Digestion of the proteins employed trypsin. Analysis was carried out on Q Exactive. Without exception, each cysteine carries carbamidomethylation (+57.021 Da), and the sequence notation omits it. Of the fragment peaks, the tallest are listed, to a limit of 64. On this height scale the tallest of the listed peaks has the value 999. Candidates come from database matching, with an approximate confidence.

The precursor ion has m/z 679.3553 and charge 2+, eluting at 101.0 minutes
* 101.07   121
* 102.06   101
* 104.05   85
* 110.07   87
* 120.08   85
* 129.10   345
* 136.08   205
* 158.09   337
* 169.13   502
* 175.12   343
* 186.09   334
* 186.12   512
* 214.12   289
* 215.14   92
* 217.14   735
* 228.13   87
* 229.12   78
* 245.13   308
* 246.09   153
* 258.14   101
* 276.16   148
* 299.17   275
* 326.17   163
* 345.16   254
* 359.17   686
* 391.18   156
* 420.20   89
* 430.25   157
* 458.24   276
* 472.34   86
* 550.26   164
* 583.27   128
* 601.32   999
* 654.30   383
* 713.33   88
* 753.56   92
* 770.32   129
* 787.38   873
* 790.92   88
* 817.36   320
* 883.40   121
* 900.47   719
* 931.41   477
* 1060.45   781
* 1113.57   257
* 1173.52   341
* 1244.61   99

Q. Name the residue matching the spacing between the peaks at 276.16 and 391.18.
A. Gap 115.02: aspartate (D), residue mass 115.03.

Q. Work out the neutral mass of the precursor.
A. 1356.696 Da, the result of (m/z minus 1.00728) times 2.

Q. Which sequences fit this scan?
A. IMNVIGEPIDEK
Conf.: 99%

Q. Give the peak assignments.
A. 102.06 immonium E; 104.05 immonium M; 129.10 y1-H2O; 186.12 int(NV-CO); 214.12 int(NV); 217.14 a2; 229.12 int(ID); 245.13 b2; 246.09 int(MN); 258.14 y2-H2O; 276.16 y2; 326.17 int(PID); 345.16 int(MNV); 359.17 b3; 391.18 y3; 430.25 a4; 458.24 b4; 601.32 y5; 713.33 y6-NH3; 787.38 y7; 900.47 y8; 1113.57 y10; 1244.61 y11
Probable co-eluting peptide: NALENYAYNMR, charge 2, m/z 679.81; its peaks: 175.12 y1; 186.09 b2; 299.17 b3; 420.20 y3; 654.30 y5; 817.36 y6; 931.41 y7; 1060.45 y8